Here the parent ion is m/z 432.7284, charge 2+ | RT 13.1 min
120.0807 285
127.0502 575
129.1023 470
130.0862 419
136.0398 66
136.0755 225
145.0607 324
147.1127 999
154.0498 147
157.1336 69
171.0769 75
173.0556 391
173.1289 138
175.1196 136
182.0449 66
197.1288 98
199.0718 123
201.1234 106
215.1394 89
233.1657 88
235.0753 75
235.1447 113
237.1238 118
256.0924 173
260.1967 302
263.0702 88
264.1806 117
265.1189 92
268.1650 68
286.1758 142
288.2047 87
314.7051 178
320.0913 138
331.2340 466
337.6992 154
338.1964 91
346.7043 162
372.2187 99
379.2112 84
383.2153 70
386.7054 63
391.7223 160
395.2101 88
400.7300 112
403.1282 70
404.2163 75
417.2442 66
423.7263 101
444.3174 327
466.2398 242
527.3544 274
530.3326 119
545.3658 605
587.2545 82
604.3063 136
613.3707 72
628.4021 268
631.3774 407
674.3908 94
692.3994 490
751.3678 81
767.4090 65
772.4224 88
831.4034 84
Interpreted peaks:
* 129.1023 = y1-H2O+
* 130.0862 = y1-NH3+
* 145.0607 = a2+
* 147.1127 = y1+
* 173.0556 = b2+
* 197.1288 = internal TL-H2O
* 215.1394 = internal TL
* 235.0753 = internal DM[Oxidation]-CO
* 256.0924 = b3-CH4SO+
* 260.1967 = y2+
* 263.0702 = internal DM[Oxidation]
* 264.1806 = y5-H2O++
* 268.1650 = internal TLA-H2O
* 286.1758 = internal TLA
* 314.7051 = y6-CH4SO++
* 320.0913 = b3+
* 331.2340 = y3+
* 337.6992 = y6-H2O++
* 346.7043 = y6++
* 372.2187 = y7-CH4SO++
* 395.2101 = y7-H2O++
* 400.7300 = parent-CH4SO++
* 403.1282 = b4-H2O+
* 404.2163 = y7++
* 423.7263 = parent-H2O++
* 444.3174 = y4+
* 527.3544 = y5-H2O+
* 545.3658 = y5+
* 587.2545 = b6-H2O+
* 628.4021 = y6-CH4SO+
* 674.3908 = y6-H2O+
* 692.3994 = y6+
Proposed peptide: GDM[Oxidation]TLAIK, probability 99%
Precursor error: -0.0 ppm; Measured neutral mass: 863.442 Da

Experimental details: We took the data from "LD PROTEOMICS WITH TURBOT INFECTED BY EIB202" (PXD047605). The material is from Scophthalmus maximus. The enzyme used for digestion was trypsin. Instrument = Q Exactive HF; fragmentation = HCD.